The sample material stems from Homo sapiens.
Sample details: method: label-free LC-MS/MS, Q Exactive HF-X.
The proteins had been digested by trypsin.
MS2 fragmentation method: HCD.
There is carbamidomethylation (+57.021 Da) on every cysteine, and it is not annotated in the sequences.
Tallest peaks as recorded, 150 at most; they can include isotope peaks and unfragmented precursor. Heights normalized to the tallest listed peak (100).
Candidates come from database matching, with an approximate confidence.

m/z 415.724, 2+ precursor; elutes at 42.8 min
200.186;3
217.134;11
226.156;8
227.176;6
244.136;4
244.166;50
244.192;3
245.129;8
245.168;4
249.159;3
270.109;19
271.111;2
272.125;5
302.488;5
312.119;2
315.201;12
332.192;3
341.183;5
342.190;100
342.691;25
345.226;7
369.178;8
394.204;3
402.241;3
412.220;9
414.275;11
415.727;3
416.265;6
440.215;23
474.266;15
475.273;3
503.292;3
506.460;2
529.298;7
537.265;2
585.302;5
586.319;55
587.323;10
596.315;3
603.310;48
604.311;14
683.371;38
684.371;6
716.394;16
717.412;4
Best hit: FPGDVAPK 99%
Formula: C39H59N9O11
Theoretical neutral mass: 829.4334 Da
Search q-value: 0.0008
Residues the ladder does not order: D4-V5, P7-K8
Annotated peaks:
342.19  y7^2+
586.32  y6
244.17  y2
683.37  y7
342.69  y7^2+ 13C
440.22  int(PGDVA)
270.11  int(PGD)
315.20  y3
217.13  a2
587.32  y6 13C
369.18  int(PGDV)
226.16  y2-H2O
245.13  b2
529.30  y5
684.37  y7 13C
272.13  int(GDV)
245.17  y2 13C
415.73  parent^2+
537.27  int(PGDVAP)
271.11  int(PGD) 13C